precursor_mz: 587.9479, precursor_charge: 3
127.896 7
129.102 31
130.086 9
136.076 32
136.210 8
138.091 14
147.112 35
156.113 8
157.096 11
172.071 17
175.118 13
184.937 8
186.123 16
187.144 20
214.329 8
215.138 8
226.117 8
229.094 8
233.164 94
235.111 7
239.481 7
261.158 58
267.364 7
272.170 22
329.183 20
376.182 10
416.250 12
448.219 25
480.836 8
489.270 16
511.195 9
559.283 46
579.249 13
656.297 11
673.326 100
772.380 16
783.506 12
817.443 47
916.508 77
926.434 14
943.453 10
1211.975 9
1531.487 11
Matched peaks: 175.118 y1+ | 272.170 y2+ | 559.283 y5+ | 673.326 y6+ | 772.380 y7+ | 943.453 y9+ | 656.297 y6-NH3+ | 926.434 y9-NH3+
Best hit: GTNNWFVGNVNGETPR (0.90)
Theoretical neutral mass: 1760.8230 Da | Matched intensity: 25% | Bonds covered: 6 of 15 | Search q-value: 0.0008 | Source protein: Candidate alpha-glucosidase Glycoside hydrolase family 97 (Fjoh_1400, A5FK37) | Location: 623-638 | Protein's organism: Flavobacterium johnsoniae | Order taken from the database: G1-V7, G8-N9, G12-T14

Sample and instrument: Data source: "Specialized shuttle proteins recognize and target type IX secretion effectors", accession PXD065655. Organism of origin: Flavobacterium johnsoniae. Conditions of this sample: strain: CJ1827 (streptomycin-resistant derivative of ATCC 17061); material: cell lysate; medium: Casitone Yeast Extract (CYE); extract: anti-GFP co-immunoprecipitation after DSSO cross-linking. Peptides were generated by digestion with trypsin. Spectra from Q Exactive Plus. Fragment m/z values are singly charged equivalents where a charge could be assigned, and as recorded otherwise.